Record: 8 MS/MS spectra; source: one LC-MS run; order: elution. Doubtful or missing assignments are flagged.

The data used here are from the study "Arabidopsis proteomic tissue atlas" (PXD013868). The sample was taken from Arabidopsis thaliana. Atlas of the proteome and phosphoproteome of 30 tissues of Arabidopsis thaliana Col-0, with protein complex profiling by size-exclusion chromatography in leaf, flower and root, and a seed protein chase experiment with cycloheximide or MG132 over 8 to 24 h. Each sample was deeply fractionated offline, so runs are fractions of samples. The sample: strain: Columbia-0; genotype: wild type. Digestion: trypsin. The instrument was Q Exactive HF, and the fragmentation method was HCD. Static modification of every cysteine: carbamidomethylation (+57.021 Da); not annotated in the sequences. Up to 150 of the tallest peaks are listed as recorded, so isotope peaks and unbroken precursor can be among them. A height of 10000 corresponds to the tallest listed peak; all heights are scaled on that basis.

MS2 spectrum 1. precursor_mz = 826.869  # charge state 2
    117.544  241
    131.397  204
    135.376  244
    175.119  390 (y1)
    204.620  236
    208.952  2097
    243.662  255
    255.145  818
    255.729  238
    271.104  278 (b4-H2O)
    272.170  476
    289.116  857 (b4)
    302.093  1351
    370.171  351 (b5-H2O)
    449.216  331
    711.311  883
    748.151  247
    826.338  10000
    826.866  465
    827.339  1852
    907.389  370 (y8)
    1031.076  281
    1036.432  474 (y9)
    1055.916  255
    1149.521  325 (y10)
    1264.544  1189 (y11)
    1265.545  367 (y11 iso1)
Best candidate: SGGSVDLEDDMAGKDR at M+1
Confidence in the match: probable

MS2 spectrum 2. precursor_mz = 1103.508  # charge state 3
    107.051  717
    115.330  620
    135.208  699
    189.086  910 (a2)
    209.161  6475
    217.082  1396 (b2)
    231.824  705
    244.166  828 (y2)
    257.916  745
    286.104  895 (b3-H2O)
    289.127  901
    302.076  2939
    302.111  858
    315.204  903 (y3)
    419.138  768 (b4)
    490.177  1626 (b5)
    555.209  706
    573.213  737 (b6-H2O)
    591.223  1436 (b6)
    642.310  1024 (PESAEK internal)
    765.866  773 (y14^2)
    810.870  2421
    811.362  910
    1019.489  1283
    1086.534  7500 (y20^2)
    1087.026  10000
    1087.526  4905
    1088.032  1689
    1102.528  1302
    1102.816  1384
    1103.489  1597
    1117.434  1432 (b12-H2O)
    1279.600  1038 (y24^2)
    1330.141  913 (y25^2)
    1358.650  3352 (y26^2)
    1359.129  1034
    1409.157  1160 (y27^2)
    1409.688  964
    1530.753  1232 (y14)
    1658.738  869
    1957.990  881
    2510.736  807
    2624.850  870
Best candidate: DTSDATGTDN[Deamidated]GVPESAEKPVQMETDSKAEAPK at M+2
Confidence in the match: probable

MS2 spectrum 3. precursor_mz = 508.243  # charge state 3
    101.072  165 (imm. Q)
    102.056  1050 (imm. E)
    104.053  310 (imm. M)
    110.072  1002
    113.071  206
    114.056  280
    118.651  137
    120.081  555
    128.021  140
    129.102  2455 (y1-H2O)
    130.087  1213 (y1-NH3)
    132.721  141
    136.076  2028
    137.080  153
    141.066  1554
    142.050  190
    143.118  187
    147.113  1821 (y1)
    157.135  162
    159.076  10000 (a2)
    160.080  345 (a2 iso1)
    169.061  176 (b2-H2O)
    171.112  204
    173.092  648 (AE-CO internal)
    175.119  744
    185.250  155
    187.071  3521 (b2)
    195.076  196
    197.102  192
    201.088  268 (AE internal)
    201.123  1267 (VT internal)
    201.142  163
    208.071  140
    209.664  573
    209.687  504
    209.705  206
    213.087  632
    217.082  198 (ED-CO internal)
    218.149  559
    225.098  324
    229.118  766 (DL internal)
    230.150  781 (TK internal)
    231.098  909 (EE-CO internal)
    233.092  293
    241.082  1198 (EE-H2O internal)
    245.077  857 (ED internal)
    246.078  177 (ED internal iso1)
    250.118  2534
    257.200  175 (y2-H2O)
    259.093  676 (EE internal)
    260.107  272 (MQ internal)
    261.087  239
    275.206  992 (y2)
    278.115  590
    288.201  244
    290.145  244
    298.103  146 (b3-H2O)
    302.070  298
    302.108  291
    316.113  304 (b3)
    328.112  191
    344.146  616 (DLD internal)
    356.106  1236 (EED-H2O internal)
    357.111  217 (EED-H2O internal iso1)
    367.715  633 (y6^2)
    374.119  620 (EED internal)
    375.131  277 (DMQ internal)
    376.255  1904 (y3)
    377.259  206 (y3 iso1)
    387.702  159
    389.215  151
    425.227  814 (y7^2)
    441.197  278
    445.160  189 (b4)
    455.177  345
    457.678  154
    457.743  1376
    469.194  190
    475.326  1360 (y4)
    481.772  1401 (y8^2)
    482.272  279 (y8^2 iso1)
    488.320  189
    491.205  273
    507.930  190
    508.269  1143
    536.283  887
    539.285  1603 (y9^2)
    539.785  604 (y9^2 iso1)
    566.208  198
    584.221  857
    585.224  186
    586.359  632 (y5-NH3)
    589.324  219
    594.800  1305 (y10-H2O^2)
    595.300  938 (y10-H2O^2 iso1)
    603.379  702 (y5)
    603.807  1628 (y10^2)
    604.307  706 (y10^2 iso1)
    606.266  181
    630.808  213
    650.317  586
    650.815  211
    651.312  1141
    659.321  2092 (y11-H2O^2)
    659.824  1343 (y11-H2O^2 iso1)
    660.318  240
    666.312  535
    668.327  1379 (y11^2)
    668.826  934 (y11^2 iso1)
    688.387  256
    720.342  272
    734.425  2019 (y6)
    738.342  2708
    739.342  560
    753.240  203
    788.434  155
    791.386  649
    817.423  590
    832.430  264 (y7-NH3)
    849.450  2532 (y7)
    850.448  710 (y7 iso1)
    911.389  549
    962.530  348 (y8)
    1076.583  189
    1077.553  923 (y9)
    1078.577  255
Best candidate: DAEEDLDMQVTKK at M+1
Confidence in the match: secure

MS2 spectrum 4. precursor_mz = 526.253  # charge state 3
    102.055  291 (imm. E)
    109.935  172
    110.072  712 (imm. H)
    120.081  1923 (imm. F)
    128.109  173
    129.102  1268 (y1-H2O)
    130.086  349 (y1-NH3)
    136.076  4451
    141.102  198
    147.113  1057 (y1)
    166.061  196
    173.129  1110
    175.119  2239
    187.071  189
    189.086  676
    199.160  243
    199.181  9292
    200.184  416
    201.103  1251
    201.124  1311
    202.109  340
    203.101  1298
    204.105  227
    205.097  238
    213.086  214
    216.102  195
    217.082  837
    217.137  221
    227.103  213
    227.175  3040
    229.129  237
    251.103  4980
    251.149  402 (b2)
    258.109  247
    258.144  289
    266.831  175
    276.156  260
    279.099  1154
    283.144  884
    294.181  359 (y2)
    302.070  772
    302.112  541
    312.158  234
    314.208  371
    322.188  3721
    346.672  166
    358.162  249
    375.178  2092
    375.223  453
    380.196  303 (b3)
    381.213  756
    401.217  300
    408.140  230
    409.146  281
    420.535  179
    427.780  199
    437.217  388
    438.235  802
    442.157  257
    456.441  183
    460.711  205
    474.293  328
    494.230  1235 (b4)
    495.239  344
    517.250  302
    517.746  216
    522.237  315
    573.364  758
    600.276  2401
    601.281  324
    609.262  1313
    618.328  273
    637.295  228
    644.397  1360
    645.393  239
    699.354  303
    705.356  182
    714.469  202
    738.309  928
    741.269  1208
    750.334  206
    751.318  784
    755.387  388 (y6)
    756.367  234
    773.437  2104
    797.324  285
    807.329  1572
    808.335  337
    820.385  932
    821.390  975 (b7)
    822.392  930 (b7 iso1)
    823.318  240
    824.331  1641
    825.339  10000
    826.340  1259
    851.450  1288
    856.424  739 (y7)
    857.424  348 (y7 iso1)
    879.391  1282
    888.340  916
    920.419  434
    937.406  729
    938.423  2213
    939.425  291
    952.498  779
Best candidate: IHENPETGFQEFK at M+1
Confidence in the match: uncertain

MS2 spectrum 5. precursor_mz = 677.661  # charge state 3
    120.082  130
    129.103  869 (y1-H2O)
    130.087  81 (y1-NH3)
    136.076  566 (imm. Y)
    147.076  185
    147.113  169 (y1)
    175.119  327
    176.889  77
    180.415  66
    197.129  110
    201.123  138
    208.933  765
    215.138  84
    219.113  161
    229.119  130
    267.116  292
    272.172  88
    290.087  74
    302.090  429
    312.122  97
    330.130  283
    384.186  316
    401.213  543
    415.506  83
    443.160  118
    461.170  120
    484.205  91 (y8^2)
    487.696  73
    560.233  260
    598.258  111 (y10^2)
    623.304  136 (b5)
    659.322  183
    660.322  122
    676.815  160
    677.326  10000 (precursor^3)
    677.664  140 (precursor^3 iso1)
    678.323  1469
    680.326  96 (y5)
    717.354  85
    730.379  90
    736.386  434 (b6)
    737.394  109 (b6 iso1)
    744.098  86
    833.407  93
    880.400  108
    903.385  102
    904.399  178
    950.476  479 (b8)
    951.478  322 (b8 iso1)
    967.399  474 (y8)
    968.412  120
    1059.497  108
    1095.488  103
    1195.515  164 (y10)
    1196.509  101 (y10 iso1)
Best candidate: KYETTLVDLGDDEEM[Oxidation]KK at M+1
Confidence in the match: probable

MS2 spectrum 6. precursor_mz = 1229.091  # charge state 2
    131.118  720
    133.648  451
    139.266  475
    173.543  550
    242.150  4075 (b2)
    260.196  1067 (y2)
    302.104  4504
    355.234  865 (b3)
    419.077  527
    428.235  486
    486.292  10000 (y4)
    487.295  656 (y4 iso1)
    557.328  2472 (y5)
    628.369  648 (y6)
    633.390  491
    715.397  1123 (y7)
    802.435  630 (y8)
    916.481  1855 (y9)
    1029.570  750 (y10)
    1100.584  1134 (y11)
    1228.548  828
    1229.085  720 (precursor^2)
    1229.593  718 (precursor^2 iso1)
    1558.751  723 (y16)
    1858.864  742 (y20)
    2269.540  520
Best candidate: LQIEN[Deamidated]GGGEGENSAALNSSAAPELK
Confidence in the match: probable

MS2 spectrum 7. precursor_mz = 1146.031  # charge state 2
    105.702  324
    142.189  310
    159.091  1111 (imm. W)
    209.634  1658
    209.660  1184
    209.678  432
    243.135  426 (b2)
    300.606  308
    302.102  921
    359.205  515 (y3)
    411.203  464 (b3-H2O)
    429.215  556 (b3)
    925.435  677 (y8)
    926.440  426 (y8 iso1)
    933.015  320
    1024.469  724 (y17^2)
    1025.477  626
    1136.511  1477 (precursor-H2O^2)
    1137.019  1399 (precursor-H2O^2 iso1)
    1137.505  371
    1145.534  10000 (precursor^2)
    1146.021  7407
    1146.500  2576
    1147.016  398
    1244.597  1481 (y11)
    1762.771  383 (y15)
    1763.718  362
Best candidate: ELWVDCDKGYVSSTYQSPR at M+1
Confidence in the match: probable

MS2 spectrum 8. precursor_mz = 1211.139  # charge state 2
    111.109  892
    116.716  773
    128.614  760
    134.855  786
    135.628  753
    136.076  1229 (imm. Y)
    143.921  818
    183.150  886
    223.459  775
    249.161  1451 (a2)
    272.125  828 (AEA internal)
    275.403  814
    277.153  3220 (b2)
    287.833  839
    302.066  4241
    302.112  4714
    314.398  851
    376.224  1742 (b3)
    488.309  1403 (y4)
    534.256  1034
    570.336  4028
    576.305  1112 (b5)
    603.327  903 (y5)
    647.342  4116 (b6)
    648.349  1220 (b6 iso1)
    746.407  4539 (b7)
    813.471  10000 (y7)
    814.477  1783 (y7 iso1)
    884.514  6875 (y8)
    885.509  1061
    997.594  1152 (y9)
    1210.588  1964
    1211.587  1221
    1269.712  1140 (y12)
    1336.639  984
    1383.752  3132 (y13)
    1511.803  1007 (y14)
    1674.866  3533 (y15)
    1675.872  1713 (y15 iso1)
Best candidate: YIVAEAVYQNSGQIAPLDEIVK at M+1
Confidence in the match: secure